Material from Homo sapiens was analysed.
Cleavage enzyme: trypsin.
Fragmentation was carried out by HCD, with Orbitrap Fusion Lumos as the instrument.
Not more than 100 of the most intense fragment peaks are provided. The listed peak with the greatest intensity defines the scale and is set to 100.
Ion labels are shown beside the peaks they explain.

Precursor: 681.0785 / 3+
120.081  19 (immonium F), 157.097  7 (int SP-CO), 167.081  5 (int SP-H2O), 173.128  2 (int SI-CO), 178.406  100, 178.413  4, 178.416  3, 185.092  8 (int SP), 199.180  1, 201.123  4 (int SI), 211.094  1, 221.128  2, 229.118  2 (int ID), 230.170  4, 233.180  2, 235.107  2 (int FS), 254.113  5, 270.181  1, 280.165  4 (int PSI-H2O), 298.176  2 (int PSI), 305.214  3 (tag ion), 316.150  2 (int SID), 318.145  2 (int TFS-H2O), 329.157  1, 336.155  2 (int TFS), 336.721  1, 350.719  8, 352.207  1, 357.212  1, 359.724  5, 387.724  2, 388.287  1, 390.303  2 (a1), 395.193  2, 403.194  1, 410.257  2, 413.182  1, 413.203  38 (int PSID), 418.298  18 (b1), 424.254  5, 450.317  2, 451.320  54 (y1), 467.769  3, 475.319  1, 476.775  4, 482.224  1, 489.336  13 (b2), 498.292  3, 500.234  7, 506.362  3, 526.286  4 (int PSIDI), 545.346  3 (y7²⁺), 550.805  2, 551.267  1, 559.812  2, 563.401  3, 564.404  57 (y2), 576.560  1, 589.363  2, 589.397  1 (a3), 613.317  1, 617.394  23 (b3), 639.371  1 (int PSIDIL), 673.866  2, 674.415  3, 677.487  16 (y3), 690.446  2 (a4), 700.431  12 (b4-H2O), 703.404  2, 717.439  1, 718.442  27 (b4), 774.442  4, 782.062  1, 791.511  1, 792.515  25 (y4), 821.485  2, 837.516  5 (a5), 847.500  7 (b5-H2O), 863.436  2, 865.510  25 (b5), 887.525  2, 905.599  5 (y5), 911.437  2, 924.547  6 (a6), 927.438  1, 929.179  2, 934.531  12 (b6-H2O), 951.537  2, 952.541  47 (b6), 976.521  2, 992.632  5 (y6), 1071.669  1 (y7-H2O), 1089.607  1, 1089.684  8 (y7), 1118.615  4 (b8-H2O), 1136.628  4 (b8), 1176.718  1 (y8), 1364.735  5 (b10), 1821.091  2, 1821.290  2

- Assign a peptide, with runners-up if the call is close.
  [+304.2071]-LAQTFSPSIDILK[+304.2071]
Probability correct: 0.99
Could also be: none found

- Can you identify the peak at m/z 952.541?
  The annotation at m/z 952.541 is b6, which stands for the first 6 residues (LAQTFS), charge 1+.

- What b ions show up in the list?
  b1, b2, b3, b4, b5, b6, b8 and b10.